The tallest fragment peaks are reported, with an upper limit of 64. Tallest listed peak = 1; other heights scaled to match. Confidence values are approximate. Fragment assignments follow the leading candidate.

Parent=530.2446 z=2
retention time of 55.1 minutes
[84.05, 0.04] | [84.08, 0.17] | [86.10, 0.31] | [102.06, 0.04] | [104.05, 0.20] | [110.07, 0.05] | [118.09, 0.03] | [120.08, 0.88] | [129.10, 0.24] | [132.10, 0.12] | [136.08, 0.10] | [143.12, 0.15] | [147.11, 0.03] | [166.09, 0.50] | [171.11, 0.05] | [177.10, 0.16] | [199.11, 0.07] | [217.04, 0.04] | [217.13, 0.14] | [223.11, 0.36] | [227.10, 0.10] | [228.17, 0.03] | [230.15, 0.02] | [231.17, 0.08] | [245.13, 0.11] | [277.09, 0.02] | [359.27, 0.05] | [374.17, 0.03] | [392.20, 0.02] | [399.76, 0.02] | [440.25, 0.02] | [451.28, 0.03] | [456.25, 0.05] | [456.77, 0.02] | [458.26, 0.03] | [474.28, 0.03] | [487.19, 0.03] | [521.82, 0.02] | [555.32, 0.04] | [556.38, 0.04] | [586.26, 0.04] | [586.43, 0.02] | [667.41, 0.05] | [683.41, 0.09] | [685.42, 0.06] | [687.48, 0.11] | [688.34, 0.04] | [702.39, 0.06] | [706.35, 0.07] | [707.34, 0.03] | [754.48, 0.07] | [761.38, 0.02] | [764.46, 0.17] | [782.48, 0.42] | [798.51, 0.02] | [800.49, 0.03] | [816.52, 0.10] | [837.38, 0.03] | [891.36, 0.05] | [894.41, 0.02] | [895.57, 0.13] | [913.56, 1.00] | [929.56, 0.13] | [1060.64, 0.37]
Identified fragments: y1 +F = 166.09 | y2 +G = 223.11 | b6 = 706.35 | b7 +M = 837.38 | b8 +G = 894.41 | b5-64 = 555.32 | b6-18 = 688.34 | immonium E-18 = 84.05 | immonium K-17 = 84.08 | immonium L/I = 86.10 | immonium E = 102.06 | immonium M = 104.05 | immonium F = 120.08
Likeliest peptide: KLM[+15.9949]ETSMGF - 0.80

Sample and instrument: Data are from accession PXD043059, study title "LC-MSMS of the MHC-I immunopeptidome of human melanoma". Biological source: Homo sapiens. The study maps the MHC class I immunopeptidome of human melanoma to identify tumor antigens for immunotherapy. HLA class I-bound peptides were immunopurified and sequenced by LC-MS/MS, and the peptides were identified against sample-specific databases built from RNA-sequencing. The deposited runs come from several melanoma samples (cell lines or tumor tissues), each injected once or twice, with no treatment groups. Sample conditions: extract: MHC class I immunoprecipitated peptides. Digestion: none; peptides measured without protease treatment. Measurements were performed with orbitrap as the instrument.